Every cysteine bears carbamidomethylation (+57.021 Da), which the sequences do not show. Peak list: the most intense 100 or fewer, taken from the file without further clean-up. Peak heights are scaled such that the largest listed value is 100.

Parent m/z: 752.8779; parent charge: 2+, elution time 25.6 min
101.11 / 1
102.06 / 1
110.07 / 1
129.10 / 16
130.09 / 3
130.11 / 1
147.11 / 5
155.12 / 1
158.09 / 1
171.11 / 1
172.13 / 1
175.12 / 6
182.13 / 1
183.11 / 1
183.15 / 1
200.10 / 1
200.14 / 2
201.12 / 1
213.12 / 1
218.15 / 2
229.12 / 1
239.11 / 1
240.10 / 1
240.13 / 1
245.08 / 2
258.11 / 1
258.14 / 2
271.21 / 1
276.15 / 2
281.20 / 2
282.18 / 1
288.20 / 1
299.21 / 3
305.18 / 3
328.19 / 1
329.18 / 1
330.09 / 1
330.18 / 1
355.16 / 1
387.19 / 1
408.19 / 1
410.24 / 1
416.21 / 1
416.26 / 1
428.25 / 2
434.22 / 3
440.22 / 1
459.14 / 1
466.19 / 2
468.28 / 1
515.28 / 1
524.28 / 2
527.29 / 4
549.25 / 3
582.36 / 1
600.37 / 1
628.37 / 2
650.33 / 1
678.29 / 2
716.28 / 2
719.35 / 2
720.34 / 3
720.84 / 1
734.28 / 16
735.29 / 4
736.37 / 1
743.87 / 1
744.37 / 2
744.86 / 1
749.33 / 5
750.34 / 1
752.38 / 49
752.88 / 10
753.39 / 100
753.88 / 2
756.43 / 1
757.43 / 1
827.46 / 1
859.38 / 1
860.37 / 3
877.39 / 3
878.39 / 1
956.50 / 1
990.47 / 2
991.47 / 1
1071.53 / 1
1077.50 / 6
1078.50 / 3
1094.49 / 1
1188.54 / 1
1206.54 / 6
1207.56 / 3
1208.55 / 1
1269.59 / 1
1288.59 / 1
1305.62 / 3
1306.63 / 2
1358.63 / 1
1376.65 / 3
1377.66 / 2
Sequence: KAVESIQAEDESAK
Assignment confidence: 0.99
Precursor error: -0.3 ppm
Matched intensity: 37%
Bond coverage: 13 of 13
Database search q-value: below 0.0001
Organism: Homo sapiens
Observed mass: 1503.741 Da
Labelled peaks:
101.11 → a1+
102.06 → E immonium
129.10 → y1-H2O+
130.09 → y1-NH3+
130.11 → y1-H2O+ isotope
147.11 → y1+
171.11 → AV internal
182.13 → b2-H2O+
183.11 → b2-NH3+
200.10 → QA internal
200.14 → b2+
201.12 → y2-NH3+
218.15 → y2+
229.12 → VE internal
245.08 → ED internal
271.21 → a3+
281.20 → b3-H2O+
282.18 → b3-NH3+
299.21 → b3+
305.18 → y3+
387.19 → AVES internal
410.24 → b4-H2O+
416.21 → y4-H2O+
428.25 → b4+
434.22 → y4+
515.28 → b5+
549.25 → y5+
600.37 → a6+
628.37 → b6+
678.29 → y6+
743.87 → prec-H2O++
744.37 → prec-NH3++
749.33 → y7+
750.34 → y7+ isotope
752.88 → prec++
756.43 → b7+
757.43 → b7+ isotope
827.46 → b8+
859.38 → y8-H2O+
860.37 → y8-NH3+
877.39 → y8+
878.39 → y8+ isotope
956.50 → b9+
990.47 → y9+
991.47 → y9+ isotope
1071.53 → b10+
1077.50 → y10+
1078.50 → y10+ isotope
1188.54 → y11-H2O+
1206.54 → y11+
1269.59 → b12-H2O+
1288.59 → y12-NH3+
1305.62 → y12+
1306.63 → y12+ isotope
1358.63 → b13+
1376.65 → y13+
1377.66 → y13+ isotope

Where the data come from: The sample comes from Homo sapiens. Sample details: strain: VCaP; material: prostate cancer cell line. The digestion used trypsin. Instrument and fragmentation method: Q Exactive Plus, HCD.